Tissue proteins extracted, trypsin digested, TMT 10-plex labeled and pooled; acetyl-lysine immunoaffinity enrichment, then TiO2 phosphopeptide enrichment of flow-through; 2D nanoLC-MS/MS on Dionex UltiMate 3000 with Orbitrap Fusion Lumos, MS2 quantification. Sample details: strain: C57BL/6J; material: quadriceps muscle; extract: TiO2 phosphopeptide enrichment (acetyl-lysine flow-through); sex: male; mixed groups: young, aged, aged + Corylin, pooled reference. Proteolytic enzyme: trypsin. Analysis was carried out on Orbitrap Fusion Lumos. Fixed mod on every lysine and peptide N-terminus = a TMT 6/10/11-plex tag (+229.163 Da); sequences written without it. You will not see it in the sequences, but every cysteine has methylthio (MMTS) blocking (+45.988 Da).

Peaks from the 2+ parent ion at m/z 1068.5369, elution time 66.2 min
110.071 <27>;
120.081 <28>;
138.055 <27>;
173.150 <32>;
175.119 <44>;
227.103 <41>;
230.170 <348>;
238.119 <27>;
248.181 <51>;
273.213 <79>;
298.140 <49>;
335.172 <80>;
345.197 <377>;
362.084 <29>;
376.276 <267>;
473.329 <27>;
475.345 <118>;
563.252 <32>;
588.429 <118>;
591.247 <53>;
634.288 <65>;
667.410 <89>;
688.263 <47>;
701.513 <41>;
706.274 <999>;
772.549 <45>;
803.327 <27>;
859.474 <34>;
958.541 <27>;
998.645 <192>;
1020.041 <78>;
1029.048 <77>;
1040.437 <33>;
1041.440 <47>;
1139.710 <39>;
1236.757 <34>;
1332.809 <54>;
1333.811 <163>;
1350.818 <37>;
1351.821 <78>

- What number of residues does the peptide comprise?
  Its length is 15 residues.

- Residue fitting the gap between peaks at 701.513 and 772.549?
  Difference 71.036, in line with alanine (A) (residue mass 71.037).

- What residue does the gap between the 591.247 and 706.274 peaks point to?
  A gap of 115.027 fits aspartate (D), residue mass 115.027.

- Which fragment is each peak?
  y1+ 376.276
y2+ 475.345
y3+ 588.429
y4+ 701.513
y5+ 772.549
y7+ 998.645
b1+ 345.197
b3+ 591.247
b4+ 706.274
b5+ 803.327
y11-H3PO4+ 1332.809
b4-H2O+ 688.263
b8-H3PO4+ 1040.437
a3+ 563.252
internal-PE 227.103
internal-PEA 298.140
internal-PCD 362.084
whole tag 230.170

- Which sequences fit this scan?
  DPCDPPGT[Phospho]PEAIIVK
How sure: 90%

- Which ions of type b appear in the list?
  b1, b3, b4 and b5.

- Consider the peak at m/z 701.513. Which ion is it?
  The identity of the m/z 701.513 peak is y4+: the last 4 residues (IIVK), charge 1+.

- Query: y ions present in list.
  y1, y2, y3, y4, y5 and y7.

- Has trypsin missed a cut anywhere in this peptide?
  Zero.